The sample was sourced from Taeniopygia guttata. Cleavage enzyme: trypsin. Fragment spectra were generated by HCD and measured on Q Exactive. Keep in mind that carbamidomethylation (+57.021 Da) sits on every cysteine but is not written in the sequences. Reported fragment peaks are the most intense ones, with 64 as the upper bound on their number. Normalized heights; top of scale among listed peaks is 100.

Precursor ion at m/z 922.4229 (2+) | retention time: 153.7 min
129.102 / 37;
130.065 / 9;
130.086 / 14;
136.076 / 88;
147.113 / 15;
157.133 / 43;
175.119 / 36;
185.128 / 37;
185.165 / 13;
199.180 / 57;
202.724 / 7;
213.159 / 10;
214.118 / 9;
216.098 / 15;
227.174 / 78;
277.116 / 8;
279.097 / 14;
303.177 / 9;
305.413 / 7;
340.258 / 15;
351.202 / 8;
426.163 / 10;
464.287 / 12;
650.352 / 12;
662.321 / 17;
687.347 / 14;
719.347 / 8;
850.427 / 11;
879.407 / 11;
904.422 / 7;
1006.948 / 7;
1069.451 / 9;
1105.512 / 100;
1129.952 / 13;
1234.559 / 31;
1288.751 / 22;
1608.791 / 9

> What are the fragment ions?
  147.113 y1 +K
  351.202 y3 +GF
  464.287 y4 +L
  650.352 y6 +GE
  1105.512 y10
  1234.559 y11 +E
  185.128 b2 +AL
  129.102 y1-H2O
  130.086 y1-NH3
  157.133 a2
  277.116 internal FE
  279.097 internal YD
  426.163 internal YDF
  136.076 imm(Y)

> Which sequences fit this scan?
ALYDFEPENDGELGFK, 0.99

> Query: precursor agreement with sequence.
The calculated m/z equals 922.4229; accordingly, the error equals 0.0 ppm.

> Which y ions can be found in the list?
y1, y3, y4, y6, y10 and y11.